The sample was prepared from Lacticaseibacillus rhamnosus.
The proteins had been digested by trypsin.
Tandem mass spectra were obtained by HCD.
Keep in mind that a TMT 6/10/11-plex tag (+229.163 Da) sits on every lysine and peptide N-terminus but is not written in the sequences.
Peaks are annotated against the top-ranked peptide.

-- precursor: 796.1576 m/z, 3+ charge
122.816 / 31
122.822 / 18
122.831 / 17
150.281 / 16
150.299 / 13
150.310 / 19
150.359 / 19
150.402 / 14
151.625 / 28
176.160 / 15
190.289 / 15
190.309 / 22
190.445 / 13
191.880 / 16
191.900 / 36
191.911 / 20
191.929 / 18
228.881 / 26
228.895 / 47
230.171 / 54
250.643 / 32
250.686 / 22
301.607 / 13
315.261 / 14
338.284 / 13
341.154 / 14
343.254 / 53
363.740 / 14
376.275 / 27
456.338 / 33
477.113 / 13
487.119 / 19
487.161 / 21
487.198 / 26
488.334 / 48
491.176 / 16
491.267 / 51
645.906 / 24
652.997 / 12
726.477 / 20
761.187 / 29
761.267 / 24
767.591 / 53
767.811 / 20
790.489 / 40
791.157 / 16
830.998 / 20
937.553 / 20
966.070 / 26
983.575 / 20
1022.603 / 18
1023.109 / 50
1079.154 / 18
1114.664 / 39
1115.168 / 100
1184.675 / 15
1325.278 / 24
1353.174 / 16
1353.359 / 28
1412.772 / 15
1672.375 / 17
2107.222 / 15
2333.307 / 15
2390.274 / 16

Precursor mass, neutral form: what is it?
First m/z − 1.00728, then × 3: 2385.451 Da.

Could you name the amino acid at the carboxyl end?
It is lysine (K).

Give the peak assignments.
* 376.275 = y1 +K
* 488.334 = y4++ +ELK
* 645.906 = y7++ +SLD
* 830.998 = y11++
* 937.553 = y14++ +AAA
* 966.070 = y15++ +G
* 1022.603 = y16++ +I
* 343.254 = b1 +I
* 456.338 = b2 +I
* 726.477 = b6
* 983.575 = b9 +EAG
* 315.261 = a1
* 790.489 = prec-NH3+++
* 230.171 = tag ion

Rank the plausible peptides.
IIGAAAEAGLSLDELKK, 99%

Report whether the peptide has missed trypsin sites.
1 in total, after K16.